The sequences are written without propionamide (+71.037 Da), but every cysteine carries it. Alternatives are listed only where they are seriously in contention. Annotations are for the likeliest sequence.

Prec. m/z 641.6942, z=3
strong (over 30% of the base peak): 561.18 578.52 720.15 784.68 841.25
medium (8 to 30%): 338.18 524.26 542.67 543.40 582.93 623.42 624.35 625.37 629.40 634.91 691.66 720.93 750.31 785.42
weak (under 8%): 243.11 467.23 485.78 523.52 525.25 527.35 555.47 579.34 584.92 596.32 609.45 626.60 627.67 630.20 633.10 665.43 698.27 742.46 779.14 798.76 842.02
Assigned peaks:
y5: 629.40
y6 +L: 742.46
y8 2+ +DL: 485.78
y9 2+ +N: 542.67
y10 2+ +A: 578.52
y11 2+ +L: 634.91
y12 2+ +L: 691.66
y13 2+ +G: 720.15
y14 2+ +E: 784.68
y15 2+ +L: 841.25
y15 3+: 561.18
b2 +EI: 243.11
b3-H2O: 338.18
b4-H2O: 467.23
b5-H2O: 524.26
b14 2+ or b7-H2O: 750.31
b5-H2O M+1: 525.25
y5 M+1: 630.20
Suggested sequence: EILEGLLANDLLGFHIR - 99%
Mods: none | Calculated monoisotopic mass: 1922.0625 Da | Share of listed intensity explained: 72% | Bond coverage: 10 of 16 | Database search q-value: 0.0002 | Neutral mass: 1922.061 Da

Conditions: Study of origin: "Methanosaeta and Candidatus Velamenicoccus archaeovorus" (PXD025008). Sample details: run type: fraction series; organism: Methanosaeta and Candidatus Velamenicoccus archaeovorus (enrichment culture); material: cells; medium: methanogenic medium with limonene as carbon source; extract: 10 000 S pellet (10kS cells); fraction: gel slice 02. Protease for the digest: trypsin. Peptides were fragmented with CID and the spectra were recorded on LTQ Orbitrap Velos. Fragment m/z values are accurate only to about 0.5.